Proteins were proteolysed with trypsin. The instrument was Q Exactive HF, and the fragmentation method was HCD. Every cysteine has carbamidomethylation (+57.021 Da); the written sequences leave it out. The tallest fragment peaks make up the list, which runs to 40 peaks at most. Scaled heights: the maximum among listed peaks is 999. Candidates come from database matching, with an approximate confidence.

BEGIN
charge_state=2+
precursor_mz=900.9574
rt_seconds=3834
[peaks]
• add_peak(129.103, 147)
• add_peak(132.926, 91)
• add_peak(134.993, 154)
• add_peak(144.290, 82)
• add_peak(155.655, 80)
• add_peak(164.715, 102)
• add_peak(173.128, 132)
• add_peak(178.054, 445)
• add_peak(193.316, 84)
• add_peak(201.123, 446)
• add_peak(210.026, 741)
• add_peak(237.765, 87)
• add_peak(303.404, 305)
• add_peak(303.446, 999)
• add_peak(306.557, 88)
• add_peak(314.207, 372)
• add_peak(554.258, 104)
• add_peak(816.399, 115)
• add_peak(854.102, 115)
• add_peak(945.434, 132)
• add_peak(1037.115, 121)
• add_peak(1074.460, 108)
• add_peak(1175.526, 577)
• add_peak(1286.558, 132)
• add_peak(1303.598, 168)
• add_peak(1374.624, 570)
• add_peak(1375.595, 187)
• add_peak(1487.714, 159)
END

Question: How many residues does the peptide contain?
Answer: 15 residues.

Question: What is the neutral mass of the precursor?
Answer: Multiplying (m/z − 1.00728) by 2 gives a neutral mass of 1799.900 Da.

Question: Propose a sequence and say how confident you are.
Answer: SLLLAQTEEYVEYSR, probability 99%

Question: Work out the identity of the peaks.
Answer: {"a2": 173.13, "b2": 201.12, "b3": 314.21, "y4": 554.26, "y6": 816.40, "y7": 945.43, "y8": 1074.46, "y9": 1175.53, "y10-17": 1286.56, "y10": 1303.60, "y11": 1374.62, "y12": 1487.71}